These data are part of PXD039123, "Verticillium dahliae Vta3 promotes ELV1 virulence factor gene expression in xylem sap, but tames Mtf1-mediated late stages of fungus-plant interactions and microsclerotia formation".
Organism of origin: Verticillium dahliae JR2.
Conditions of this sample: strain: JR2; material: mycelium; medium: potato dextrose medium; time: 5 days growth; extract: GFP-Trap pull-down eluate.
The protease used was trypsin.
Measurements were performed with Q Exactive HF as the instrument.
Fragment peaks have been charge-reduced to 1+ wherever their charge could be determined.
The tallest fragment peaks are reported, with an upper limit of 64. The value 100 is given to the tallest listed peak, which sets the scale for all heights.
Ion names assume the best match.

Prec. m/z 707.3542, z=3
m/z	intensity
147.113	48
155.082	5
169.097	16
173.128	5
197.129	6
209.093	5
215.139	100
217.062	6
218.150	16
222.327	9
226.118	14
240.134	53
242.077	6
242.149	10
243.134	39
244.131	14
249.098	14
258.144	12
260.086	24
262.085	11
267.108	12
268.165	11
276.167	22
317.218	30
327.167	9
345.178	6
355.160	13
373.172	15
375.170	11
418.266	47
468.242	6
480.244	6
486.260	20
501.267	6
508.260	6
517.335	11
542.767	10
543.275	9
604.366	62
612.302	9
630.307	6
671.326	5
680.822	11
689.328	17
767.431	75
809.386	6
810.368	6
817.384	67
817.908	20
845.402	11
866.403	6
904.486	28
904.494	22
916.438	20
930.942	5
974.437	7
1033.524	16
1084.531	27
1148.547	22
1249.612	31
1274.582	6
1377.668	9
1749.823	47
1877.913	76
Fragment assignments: 147.11 [y1 +K], 317.22 [y3 +GL], 418.27 [y4 +T], 517.34 [y5 +V], 604.37 [y6 +S], 767.43 [y7 +Y], 904.49 [y8 +H], 1033.52 [y9 +E], 1148.55 [y10 +D], 1249.61 [y11 +T], 1377.67 [y12 +Q], 689.33 [y12^2], 817.91 [y15^2 +GSI], 1749.82 [y16 +D], 1877.91 [y17 +K], 243.13 [b2 +LE], 486.26 [b4 +KD], 543.28 [b5 +G], 630.31 [b6 +S], 930.94 [b17^2], 508.26 [y9-H2O^2], 680.82 [y12-NH3^2], 809.39 [y15-NH3^2], 866.40 [y16-H2O^2], 468.24 [b4-H2O], 612.30 [b6-H2O], 215.14 [a2], 240.13 [internal-EK-H2O], 242.08 [internal-DGS-H2O], 242.15 [internal-IQ], 244.13 [internal-KD], 249.10 [internal-EH-H2O], 258.14 [internal-EK], 260.09 [internal-DGS], 267.11 [internal-EH], 345.18 [internal-SVTG], 355.16 [internal-EKD-H2O], 373.17 [internal-EKD]
Plausible peptides:
  LEKDGSIQTDEHYSVTGLK (0.99)
Modified residues: none
Chemical formula: C91H146N24O34
Mass error: -1.2 ppm
Backbone bonds with an ion: 17 of 18
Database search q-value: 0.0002